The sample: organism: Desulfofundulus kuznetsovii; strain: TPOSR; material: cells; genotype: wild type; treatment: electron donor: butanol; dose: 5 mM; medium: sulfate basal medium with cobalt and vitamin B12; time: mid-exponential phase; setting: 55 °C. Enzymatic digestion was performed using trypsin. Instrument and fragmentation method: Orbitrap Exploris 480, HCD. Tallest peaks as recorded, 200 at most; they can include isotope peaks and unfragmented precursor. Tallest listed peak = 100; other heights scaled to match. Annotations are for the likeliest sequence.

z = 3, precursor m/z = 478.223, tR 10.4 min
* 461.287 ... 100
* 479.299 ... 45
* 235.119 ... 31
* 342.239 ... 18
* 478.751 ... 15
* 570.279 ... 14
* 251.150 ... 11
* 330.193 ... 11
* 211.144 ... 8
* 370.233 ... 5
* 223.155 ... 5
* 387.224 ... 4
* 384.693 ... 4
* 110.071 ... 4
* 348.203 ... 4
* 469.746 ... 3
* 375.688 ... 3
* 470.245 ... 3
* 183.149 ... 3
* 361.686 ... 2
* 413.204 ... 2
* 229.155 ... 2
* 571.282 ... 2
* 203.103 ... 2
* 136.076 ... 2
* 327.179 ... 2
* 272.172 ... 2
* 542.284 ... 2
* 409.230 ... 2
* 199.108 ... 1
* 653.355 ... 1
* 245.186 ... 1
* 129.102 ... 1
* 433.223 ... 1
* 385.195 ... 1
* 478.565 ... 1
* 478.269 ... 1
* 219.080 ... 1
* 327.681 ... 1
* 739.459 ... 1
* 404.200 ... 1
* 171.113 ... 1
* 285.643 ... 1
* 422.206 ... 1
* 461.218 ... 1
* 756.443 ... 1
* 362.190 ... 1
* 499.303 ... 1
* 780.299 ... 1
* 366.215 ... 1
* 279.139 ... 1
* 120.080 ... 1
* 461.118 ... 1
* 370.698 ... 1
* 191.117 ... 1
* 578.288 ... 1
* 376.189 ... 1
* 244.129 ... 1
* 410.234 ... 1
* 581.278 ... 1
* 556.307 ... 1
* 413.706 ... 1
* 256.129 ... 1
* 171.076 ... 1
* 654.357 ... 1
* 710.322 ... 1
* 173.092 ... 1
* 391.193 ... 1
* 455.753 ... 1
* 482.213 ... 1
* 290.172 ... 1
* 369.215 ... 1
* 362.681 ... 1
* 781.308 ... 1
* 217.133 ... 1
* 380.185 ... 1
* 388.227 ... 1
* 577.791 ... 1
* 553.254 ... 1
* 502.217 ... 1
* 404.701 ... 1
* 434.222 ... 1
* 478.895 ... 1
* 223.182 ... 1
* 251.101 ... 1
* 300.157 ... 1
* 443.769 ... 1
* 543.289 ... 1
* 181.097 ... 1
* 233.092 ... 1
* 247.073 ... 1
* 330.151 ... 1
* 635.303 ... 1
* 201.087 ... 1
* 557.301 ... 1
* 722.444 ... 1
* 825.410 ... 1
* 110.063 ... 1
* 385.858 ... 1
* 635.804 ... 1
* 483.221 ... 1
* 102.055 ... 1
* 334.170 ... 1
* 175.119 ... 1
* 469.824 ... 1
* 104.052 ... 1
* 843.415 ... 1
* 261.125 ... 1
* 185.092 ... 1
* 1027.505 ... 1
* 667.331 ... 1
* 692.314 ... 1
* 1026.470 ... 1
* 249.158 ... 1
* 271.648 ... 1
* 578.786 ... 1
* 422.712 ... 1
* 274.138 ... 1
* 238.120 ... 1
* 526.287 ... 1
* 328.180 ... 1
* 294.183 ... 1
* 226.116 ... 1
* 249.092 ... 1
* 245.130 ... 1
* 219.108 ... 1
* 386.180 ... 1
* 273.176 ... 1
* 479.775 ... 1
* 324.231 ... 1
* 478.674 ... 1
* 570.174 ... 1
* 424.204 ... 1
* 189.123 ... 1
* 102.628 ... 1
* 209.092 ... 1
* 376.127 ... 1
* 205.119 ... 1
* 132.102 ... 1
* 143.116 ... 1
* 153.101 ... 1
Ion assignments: 102.055 [imm E] | 110.071 [imm H] | 120.080 [imm F] | 136.076 [imm Y] | 175.119 [y1] | 205.119 [y3++] | 251.101 [a2] | 272.172 [y2] | 273.176 [y2 isotope] | 327.179 [y5++] | 327.681 [y5++ isotope] | 328.180 [y5++ 2nd isotope] | 375.688 [y6-H2O++] | 376.189 [y6-H2O++ isotope] | 384.693 [y6++] | 385.195 [y6++ isotope] | 409.230 [y3] | 410.234 [y3 isotope] | 635.303 [y10++] | 635.804 [y10++ isotope] | 653.355 [y5] | 654.357 [y5 isotope] | 780.299 [b6] | 781.308 [b6 isotope] | 1026.470 [y8]
Best candidate: YDKEEDPFHPR 0.65; or something unlisted 0.35
Observed mass: 1431.647 Da